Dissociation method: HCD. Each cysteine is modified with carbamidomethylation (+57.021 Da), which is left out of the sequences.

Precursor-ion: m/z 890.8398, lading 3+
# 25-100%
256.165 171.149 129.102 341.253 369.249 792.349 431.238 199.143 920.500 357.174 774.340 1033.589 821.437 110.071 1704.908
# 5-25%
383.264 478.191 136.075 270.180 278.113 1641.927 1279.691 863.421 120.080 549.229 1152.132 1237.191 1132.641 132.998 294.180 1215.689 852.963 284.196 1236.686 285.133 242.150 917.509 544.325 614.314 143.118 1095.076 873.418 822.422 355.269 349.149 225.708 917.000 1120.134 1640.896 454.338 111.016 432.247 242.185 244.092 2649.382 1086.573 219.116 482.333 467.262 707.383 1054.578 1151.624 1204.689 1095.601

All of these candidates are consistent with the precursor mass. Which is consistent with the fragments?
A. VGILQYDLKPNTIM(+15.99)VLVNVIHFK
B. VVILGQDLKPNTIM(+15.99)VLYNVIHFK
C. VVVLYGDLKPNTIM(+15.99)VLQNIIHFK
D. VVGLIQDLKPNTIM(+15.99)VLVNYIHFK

D, which is VVGLIQDLKPNTIM(+15.99)VLVNYIHFK. b and y ions matched in the spectrum: 7 for A, 14 for B, 5 for C and 19 for D.

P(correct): 99%
Explained peaks: {"256.165": "b3", "171.149": "a2", "129.102": "y1-H2O", "341.253": "a4", "369.249": "b4", "431.238": "y3", "199.143": "b2", "920.500": "y7", "357.174": "internal-IQD", "1033.589": "y8", "821.437": "y6", "110.071": "immonium H", "1704.908": "y14", "383.264": "internal-VGLI", "136.075": "immonium Y", "270.180": "internal-VGL", "278.113": "internal-NY", "1279.691": "y10", "120.080": "immonium F", "1237.191": "y21++ iso1", "1132.641": "y9", "294.180": "y2", "1215.689": "y10-CH4SO", "852.963": "y14++", "284.196": "internal-GLI", "1236.686": "y21++", "285.133": "internal-HF", "242.150": "internal-IQ", "917.509": "y15++ iso1", "544.325": "y4", "1095.076": "y18++", "917.000": "y15++", "454.338": "a5", "242.185": "internal-LK", "244.092": "internal-QD", "1086.573": "y18-NH3++", "482.333": "b5", "707.383": "y5", "1151.624": "y19++", "1204.689": "y21-CH4SO++"}